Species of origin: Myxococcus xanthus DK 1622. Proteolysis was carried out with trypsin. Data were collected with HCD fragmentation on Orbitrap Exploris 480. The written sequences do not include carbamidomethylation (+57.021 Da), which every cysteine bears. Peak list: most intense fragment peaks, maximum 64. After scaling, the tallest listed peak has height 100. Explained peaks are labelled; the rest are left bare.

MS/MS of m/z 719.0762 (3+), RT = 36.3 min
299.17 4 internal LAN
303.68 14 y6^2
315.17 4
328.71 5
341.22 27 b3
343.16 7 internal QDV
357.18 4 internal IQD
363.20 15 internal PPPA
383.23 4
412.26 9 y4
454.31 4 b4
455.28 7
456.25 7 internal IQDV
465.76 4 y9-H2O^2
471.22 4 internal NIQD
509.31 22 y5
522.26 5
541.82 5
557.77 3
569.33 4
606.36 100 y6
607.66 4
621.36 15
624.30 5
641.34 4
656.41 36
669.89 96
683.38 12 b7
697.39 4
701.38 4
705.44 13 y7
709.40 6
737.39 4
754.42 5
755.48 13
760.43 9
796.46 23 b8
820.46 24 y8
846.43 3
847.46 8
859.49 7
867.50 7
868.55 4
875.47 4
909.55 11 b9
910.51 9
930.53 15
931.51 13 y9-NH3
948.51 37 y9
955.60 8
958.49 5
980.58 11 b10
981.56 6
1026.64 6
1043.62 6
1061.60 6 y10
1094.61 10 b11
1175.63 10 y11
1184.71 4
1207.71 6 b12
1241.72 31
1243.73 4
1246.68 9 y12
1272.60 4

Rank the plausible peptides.
  VQLIGGDLLANIQDVPPPAPK (very high)

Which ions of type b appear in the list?
b3, b4, b7, b8, b9, b10, b11 and b12.

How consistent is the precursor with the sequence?
From the calculated m/z, 719.0756, an error of +0.9 ppm follows.